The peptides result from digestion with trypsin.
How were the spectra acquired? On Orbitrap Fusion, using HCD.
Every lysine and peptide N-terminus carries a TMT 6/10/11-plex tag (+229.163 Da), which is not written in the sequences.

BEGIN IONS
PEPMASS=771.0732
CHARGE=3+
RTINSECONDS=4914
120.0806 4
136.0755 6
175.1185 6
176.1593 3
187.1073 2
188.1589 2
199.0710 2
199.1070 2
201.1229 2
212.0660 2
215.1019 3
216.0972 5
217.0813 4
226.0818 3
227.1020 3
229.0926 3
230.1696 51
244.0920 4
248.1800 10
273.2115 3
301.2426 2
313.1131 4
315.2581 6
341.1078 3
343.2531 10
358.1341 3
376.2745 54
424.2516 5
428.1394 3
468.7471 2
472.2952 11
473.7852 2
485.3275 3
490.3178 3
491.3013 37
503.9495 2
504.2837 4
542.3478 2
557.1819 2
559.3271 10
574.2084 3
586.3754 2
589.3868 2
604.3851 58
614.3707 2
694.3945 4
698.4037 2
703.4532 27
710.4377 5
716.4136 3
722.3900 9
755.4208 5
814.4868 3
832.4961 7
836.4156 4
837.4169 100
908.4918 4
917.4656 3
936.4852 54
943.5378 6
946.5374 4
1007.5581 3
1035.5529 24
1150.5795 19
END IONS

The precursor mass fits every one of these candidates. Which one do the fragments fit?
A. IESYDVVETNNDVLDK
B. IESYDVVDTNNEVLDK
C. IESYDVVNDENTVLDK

Result: B, IESYDVVDTNNEVLDK. Matches among the b and y ions: 11 for A, 14 for B and 11 for C.

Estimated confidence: 99%
Peak identities: 376.2745: y1 +K, 491.3013: y2 +D, 604.3851: y3 +L, 703.4532: y4 +V, 832.4961: y5 +E, 946.5374: y6 +N, 343.2531: b1 +I, 472.2952: b2 +E, 559.3271: b3 +S, 722.3900: b4 +Y, 837.4169: b5 +D, 936.4852: b6 +V, 1035.5529: b7 +V, 1150.5795: b8 +D, 586.3754: y3-H2O, 814.4868: y5-H2O, 315.2581: a1, 694.3945: a4, 908.4918: a6, 1007.5581: a7, 187.1073: int(DV-CO), 199.0710: int(ES-H2O), 215.1019: int(DV), 216.0972: int(TN), 217.0813: int(ES), 226.0818: int(NE-H2O), 229.0926: int(NN), 244.0920: int(NE), 358.1341: int(NNE), 136.0755: immonium Y, 230.1696: whole tag